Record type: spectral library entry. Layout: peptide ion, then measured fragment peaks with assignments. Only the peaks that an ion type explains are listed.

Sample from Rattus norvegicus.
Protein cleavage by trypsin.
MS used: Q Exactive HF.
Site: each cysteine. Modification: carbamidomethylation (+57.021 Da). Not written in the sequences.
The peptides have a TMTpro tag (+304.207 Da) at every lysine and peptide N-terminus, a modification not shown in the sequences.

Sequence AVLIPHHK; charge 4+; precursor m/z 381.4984
110.0711 <316> = immonium H
207.1238 <112> = int. PH-CO
235.1187 <526> = int. PH
275.1249 <82> = int. HH
305.2142 <167> = intact tag
348.2027 <20> = int. IPH
348.2563 <168> = a(1)
372.1776 <54> = int. PHH
376.2511 <875> = b(1)
447.3247 <89> = a(2)
451.3195 <414> = y(1)
475.3194 <795> = b(2)
560.4087 <54> = a(3)
570.3680 <23> = y(2)-H2O
588.3779 <1000> = y(2)
588.4067 <285> = b(3)
725.4370 <484> = y(3)
804.4786 <55> = y(4)-H2O
822.4895 <498> = y(4)
935.5739 <44> = y(5)
Probability correct: 99%